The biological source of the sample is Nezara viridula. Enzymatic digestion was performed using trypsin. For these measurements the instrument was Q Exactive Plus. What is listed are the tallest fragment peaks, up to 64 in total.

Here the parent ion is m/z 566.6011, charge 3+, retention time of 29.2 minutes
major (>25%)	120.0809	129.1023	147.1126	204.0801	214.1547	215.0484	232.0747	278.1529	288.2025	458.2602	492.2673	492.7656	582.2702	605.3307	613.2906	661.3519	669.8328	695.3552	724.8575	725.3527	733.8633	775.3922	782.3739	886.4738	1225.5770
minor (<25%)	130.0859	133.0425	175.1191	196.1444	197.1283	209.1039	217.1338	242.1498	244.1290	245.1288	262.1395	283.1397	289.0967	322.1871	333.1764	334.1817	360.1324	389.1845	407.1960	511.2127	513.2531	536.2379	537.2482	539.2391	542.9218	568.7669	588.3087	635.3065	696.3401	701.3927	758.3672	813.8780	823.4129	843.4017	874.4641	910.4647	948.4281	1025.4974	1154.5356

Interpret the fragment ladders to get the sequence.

A neutral mass of 1696.781 Da follows from the precursor at m/z 566.6011 with charge 3+.

From the C-terminus, the y series, with water plus one proton (19.018) as its origin:
y1 147.1126: +128.0948 = K
y2 278.1529: +131.0403 = M
y3 407.1960: +129.0431 = E
y4 536.2379: +129.0419 = E
y5 635.3065: +99.0686 = V
y6 782.3739: +147.0674 = F
y7 910.4647: +128.0908 = K
y8 1025.4974: +115.0327 = D
y9 1154.5356: +129.0382 = E
y10 1225.5770: +71.0414 = A
Last y -> MH+ (whole peptide): 472.21 = unidentified residues

b ions, from the N-terminus, starting at a proton (1.007):
b2 232.0747: +231.0674 = possibly A + C(+57.02) (order not shown)
b3 360.1324: +128.0577 = Q

b 360.1324 plus y 1225.5770 differs from the neutral mass plus two protons by 113.09 = L/I

Result: (231.0674 Da)QLAEDKFVEEMK, incomplete where a mass is shown. Mass does not tell L from I, so L stands for either.

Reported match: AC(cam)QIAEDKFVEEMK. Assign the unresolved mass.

The gap of 231.0674 is AC(cam), calculated 231.068.
Calculated mass 1696.780 Da; observed 1696.781 Da.

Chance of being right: 99%
Marked peaks:
y1 147.1126
y2 278.1529
y3 407.1960
y4 536.2379
y5 635.3065
y6 782.3739
y7 910.4647
y8 1025.4974
y8++ 513.2531
y9 1154.5356
y10 1225.5770
y10++ 613.2906
y11++ 669.8328
y12++ 733.8633
y13++ 813.8780
y13+++ 542.9218
b2 232.0747
b3 360.1324
y1-H2O 129.1023
y1-NH3 130.0859
y3-H2O 389.1845
y9-H2O++ 568.7669
y12-H2O++ 724.8575
y12-NH3++ 725.3527
a2 204.0801
QI-CO internal 214.1547
QI internal 242.1498
DK internal 244.1290
C(cam)Q internal 289.0967
immonium F 120.0809
immonium C(cam) 133.0425
Apparently also in the isolation window: AHIMEIQVNGGTIADK [z=3] - b2 209.1039, y2 262.1395, b3 322.1871, y3 333.1764, b5 582.2702, y7 661.3519, b6 695.3552, y8 775.3922, b7 823.4129, y9 874.4641